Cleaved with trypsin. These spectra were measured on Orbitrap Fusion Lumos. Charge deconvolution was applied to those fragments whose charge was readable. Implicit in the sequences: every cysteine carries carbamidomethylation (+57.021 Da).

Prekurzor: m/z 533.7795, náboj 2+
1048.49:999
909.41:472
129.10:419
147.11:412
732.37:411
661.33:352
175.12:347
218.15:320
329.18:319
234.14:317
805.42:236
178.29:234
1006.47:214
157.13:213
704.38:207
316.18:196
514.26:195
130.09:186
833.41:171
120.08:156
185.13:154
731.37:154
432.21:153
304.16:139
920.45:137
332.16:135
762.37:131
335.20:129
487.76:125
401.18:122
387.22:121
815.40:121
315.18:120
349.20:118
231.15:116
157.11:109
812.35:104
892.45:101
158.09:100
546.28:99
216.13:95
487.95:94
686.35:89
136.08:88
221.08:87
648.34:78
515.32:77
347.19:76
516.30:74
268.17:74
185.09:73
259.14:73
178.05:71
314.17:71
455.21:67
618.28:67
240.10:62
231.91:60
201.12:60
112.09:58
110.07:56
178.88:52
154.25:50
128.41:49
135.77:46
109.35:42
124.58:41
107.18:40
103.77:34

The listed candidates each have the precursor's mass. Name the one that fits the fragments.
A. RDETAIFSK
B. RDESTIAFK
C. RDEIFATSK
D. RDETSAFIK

RDEIFATSK, choice C. b and y ions matched in the spectrum: 6 for A, 3 for B, 9 for C and 3 for D.

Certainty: 99%
Annotated peaks: y1-H2O = 129.10, y1 = 147.11, b6 = 732.37, b5 = 661.33, y2 = 234.14, a7 = 805.42, a6 = 704.38, b4 = 514.26, y1-NH3 = 130.09, b7 = 833.41, Imm-F = 120.08, b8 = 920.45, y3 = 335.20, b3 = 401.18, b7-H2O = 815.40, y8-H2O = 892.45, y2-H2O = 216.13, Imm-R-NH3 = 112.09